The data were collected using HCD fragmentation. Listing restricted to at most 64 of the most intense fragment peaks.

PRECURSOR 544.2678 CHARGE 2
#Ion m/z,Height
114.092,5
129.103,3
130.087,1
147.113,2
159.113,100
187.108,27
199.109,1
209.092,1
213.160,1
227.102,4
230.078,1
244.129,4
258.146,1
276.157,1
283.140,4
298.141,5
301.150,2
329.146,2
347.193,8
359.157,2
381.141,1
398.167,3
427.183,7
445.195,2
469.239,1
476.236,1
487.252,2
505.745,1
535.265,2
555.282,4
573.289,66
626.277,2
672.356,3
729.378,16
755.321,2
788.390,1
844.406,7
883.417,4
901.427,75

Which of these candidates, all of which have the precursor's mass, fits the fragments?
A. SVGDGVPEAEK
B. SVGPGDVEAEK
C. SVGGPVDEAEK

A

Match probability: 99%
Labelled peaks: 129.10 y1-H2O, 130.09 y1-NH3, 147.11 y1, 159.11 a2, 187.11 b2, 199.11 PE-CO internal, 209.09 PE-H2O internal, 227.10 PE internal, 230.08 GDG internal, 244.13 b3, 258.15 y2-H2O, 276.16 y2, 298.14 PEA internal, 329.15 VGDG internal, 347.19 y3, 359.16 b4, 398.17 b5-H2O, 427.18 PEAE internal, 476.24 y4, 535.27 p-H2O++, 555.28 y5-H2O, 573.29 y5, 672.36 y6, 729.38 y7, 844.41 y8, 883.42 y9-H2O, 901.43 y9